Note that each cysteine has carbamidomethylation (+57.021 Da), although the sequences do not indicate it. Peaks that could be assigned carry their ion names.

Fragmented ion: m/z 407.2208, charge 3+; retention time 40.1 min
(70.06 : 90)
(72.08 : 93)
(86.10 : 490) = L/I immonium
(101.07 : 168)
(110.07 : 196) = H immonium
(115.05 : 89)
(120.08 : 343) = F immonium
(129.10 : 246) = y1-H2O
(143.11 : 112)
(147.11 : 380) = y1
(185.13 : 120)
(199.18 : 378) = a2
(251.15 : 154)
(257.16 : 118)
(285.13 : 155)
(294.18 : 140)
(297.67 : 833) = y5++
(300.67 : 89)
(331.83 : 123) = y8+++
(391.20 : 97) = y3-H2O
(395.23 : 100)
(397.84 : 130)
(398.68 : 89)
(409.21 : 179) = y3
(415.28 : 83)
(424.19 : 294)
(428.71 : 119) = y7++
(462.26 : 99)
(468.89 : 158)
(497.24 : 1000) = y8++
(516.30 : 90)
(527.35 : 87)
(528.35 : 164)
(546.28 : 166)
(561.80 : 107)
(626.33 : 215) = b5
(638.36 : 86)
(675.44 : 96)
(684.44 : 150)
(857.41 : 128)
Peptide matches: {"LIHFDGKFDK": "very high"}
Mods: none
Elemental formula: C58H86N14O15
Calculated monoisotopic mass: 1218.6397 Da
Precursor error: +0.7 ppm
Intensity explained: 58%
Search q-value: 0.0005

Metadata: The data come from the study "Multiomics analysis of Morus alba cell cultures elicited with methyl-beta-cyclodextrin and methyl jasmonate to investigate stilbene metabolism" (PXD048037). The sample was obtained from Morus alba. The sample: material: suspension culture cells; extract: total protein, phenol extraction, tryptic digest; time: 24 h. The digest was prepared with trypsin. Spectra from 6550 iFunnel Q-TOF LC/MS, fragmentation method CID.